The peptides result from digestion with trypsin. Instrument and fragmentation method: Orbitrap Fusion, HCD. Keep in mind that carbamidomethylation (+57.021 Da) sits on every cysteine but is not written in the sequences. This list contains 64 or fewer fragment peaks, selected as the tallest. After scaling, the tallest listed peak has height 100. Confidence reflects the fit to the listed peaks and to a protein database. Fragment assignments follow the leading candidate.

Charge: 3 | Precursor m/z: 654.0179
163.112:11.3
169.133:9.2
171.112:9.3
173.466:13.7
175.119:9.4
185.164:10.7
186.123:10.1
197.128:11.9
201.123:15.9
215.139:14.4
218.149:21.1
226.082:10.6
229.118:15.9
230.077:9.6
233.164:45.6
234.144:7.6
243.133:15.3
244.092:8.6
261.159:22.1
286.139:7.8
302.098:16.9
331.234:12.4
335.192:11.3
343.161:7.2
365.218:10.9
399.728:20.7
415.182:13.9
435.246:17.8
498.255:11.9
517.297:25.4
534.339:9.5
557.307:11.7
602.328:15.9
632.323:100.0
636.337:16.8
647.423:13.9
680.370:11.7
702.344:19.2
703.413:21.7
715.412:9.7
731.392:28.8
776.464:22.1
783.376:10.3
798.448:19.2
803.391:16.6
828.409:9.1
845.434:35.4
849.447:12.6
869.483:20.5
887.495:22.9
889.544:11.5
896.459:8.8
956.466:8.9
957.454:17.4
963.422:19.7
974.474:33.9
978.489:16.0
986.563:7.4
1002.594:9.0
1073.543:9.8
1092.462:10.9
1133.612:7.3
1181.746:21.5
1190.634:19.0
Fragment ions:
y2 +AK: 218.149
y3 +I: 331.234
y5 +GE: 517.297
y6 +N(deam): 632.323
y7 +V: 731.392
y8 +N: 845.434
y9 +E: 974.474
y10 +V: 1073.543
b2 +FL: 261.159
b6: 602.328
b7 +L: 715.412
b9 +TA: 887.495
b10 +V: 986.563
y2-17: 201.123
y8-17: 828.409
y9-18: 956.466
y9-17: 957.454
b8-18: 798.448
b9-18: 869.483
a2: 233.164
internal LG: 171.112
internal LT-18: 197.128
internal LT: 215.139
internal EN-18: 226.082
internal VE: 229.118
internal EI: 243.133
internal EN: 244.092
internal N(deam)GE: 302.098
internal VEN: 343.161
internal N(deam)GEI: 415.182
Interpretation: FLGQGVLTAVENVN(deam)GEIAK 99%
Mods: deamidation on N14 | Molecular formula: C87H142N22O29 | Precursor error: +0.3 ppm | Bond coverage: 11 of 18 | Order not shown by the fragments: F1-L2, G3-V6, T8-A9, G15-E16, A18-K19